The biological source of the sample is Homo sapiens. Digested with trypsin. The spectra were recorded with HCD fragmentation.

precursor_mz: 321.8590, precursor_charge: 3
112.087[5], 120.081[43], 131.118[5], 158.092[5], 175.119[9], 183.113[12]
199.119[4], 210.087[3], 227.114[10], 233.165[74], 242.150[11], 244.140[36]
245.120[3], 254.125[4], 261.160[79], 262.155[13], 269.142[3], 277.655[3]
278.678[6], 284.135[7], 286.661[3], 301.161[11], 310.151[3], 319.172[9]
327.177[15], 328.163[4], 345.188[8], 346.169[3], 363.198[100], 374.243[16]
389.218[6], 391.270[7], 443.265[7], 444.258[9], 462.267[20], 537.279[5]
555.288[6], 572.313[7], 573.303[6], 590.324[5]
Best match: IFLQVTSR
Confidence: 99%
Chemical formula: C44H74N12O12; Bond coverage: 5 of 7; Taxon: Homo sapiens; Order taken from the database: I1-F2, T6-S7
Ion assignments:
- 112.087: R-NH3 immonium
- 120.081: F immonium
- 158.092: y1-NH3+
- 175.119: y1+
- 233.165: a2+
- 242.150: int(LQ)
- 244.140: y2-H2O+
- 261.160: b2+
- 286.661: y5-H2O++
- 345.188: y3-H2O+
- 346.169: y3-NH3+
- 363.198: y3+
- 374.243: b3+
- 389.218: int(FLQ)
- 444.258: y4-H2O+
- 462.267: y4+
- 572.313: y5-H2O+
- 573.303: y5-NH3+
- 590.324: y5+